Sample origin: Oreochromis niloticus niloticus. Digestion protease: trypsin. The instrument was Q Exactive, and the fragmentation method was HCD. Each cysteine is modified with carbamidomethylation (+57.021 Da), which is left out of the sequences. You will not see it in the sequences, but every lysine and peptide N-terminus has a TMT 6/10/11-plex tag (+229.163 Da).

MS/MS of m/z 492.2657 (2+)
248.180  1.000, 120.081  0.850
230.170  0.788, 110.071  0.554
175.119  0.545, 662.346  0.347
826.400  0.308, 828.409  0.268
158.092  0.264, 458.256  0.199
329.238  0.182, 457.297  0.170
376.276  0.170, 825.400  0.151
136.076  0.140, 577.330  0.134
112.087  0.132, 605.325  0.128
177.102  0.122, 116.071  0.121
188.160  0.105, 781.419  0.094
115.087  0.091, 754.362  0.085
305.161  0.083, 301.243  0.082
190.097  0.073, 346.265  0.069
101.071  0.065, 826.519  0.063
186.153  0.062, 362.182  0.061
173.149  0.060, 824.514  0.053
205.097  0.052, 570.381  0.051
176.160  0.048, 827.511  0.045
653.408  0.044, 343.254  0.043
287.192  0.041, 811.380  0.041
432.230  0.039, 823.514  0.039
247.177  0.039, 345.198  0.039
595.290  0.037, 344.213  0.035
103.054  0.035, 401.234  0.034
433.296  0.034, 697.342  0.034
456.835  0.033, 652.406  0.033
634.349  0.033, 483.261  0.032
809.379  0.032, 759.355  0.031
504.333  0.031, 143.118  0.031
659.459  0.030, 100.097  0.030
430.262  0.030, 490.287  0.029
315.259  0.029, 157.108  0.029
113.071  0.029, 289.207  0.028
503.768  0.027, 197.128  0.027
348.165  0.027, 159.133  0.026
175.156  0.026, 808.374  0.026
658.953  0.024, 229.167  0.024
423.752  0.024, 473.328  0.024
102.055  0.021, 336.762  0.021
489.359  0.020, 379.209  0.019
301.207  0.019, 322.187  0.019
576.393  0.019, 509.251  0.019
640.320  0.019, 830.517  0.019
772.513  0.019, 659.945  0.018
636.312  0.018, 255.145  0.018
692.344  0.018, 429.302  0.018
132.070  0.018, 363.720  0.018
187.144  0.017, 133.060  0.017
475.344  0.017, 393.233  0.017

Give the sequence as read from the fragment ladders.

At charge 2+, a precursor m/z of 492.2657 gives a neutral mass of 982.517 Da.

y ladder as read from the C-terminus, with water plus a proton (19.018) as the base:
y1 175.119: +156.101 = R
y2 322.187: +147.068 = F
y3 379.209: +57.022 = G
y? 640.320: +261.111 = a gap that may be F + N (this step gives no order)
y? 697.342: +57.022 = G
The last y ion falls 286.18 short of MH+, which corresponds to G with the terminal +229.16

The b-ion series, read from the N-terminus, with a start of 1.007 (one proton):
b1 287.192: +286.185 = G with the terminal +229.16
b2 344.213: +57.021 = G
b3 401.234: +57.021 = G
b4 458.256: +57.022 = G
b5 605.325: +147.069 = F
b6 662.346: +57.021 = G
Step from the final b ion to the whole peptide (MH+ - H2O): 303.17 = a gap that may be F + R (this step gives no order)

The sequence assigned to this spectrum is GGGGFGFR, and its computed mass is 982.519 Da.

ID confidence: firm, 99%
Labelled peaks:
y1 175.119
y2 322.187
y3 379.209
y6 640.320
y7 697.342
b1 287.192
b2 344.213
b3 401.234
b4 458.256
b5 605.325
b6 662.346
y1-H2O 157.108
y1-NH3 158.092
y2-NH3 305.161
y3-NH3 362.182
y4-NH3 509.251
a4 430.262
a5 577.330
a6 634.349
precursor-H2O(2+) 483.261
immonium R-NH3 112.087
immonium F 120.081
whole tag 230.170